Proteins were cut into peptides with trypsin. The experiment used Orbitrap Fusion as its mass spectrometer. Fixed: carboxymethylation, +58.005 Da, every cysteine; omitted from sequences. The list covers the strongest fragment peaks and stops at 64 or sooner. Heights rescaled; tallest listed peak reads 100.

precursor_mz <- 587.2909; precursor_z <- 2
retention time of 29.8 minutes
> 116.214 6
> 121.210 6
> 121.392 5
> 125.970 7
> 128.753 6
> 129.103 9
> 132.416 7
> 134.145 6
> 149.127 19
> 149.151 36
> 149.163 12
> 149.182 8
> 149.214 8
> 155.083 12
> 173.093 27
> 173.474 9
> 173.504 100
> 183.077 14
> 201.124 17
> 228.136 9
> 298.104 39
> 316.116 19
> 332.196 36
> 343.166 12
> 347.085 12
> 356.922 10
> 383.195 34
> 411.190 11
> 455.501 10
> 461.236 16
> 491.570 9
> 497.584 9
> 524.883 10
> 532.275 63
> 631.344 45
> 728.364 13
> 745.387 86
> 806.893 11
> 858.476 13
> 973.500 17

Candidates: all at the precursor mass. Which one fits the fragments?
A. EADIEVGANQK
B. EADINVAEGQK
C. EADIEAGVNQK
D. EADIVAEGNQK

B

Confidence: 99%
Assignments: 129.10: y1-H2O; 173.09: a2; 183.08: b2-H2O; 228.14: int(IN); 298.10: b3-H2O; 316.12: b3; 332.20: y3; 411.19: b4-H2O; 461.24: y4; 532.28: y5; 631.34: y6; 728.36: y7-NH3; 745.39: y7; 858.48: y8; 973.50: y9